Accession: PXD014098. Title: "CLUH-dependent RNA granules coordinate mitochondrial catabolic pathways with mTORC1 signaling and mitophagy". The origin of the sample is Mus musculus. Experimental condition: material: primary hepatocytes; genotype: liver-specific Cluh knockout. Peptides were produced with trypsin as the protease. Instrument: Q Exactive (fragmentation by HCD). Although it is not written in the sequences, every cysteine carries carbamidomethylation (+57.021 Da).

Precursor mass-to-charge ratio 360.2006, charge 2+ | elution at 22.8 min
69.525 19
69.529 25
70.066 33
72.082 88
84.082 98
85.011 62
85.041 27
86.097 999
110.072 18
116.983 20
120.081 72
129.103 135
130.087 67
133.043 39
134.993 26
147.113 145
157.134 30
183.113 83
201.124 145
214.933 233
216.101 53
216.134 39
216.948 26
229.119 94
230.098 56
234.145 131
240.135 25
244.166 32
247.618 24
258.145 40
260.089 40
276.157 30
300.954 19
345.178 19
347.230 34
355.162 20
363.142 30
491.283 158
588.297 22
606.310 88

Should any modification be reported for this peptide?
No, none.

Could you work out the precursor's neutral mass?
Result 718.387 Da; calc: (m/z − 1.00728) × 2.

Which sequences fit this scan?
LDGSLSK, 0.99

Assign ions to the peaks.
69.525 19 ?
69.529 25 ?
70.066 33 ?
72.082 88 ?
84.082 98 K-NH3 immonium
85.011 62 ?
85.041 27 ?
86.097 999 L/I immonium
110.072 18 ?
116.983 20 ?
120.081 72 ?
129.103 135 y_1-H2O+
130.087 67 y_1-NH3+
133.043 39 ?
134.993 26 ?
147.113 145 y_1+
157.134 30 ?
183.113 83 ?
201.124 145 a_2+
214.933 233 ?
216.101 53 ?
216.134 39 y_2-H2O+
216.948 26 ?
229.119 94 b_2+
230.098 56 ?
234.145 131 y_2+
240.135 25 ?
244.166 32 ?
247.618 24 ?
258.145 40 a_3+
260.089 40 internal-DGS
276.157 30 ?
300.954 19 ?
345.178 19 internal-GSLS
347.230 34 y_3+
355.162 20 b_4-H2O+
363.142 30 ?
491.283 158 y_5+
588.297 22 y_6-H2O+
606.310 88 y_6+